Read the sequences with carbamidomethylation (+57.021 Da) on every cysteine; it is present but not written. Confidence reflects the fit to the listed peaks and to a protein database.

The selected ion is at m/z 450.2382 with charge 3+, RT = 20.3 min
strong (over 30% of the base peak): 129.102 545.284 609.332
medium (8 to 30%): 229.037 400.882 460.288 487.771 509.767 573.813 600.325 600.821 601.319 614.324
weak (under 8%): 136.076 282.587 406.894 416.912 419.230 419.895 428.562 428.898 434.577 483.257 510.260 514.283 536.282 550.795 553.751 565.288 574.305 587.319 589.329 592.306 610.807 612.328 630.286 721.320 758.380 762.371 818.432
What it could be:
* MKDRTQELRTA, almost certain, 99%
Mods: none; Calculated mass: 1347.6929 Da; Backbone bonds with an ion: 6 of 10; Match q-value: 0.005; Species: Homo sapiens; Precursor neutral mass: 1347.693 Da; Residues the ladder does not order: T5-Q6, L8-A11
Fragment annotation: y4 = 460.288; y5 +E = 589.329; y7 +TQ = 818.432; y8(2+) +R = 487.771; y9(2+) +D = 545.284; y10(2+) +K = 609.332; y9-H2O(2+) = 536.282; y10-H2O(2+) = 600.325; y10-NH3(2+) = 600.821; y10-NH3(2+) M+1 = 601.319

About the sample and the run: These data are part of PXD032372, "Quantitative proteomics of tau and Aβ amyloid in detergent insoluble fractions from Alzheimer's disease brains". Sample source (organism): Homo sapiens. Sample details: material: frontal cortex; clinical group: Alzheimer's disease. Protease: Lys-N. Instrument used: Orbitrap Eclipse. Fragmentation used: HCD.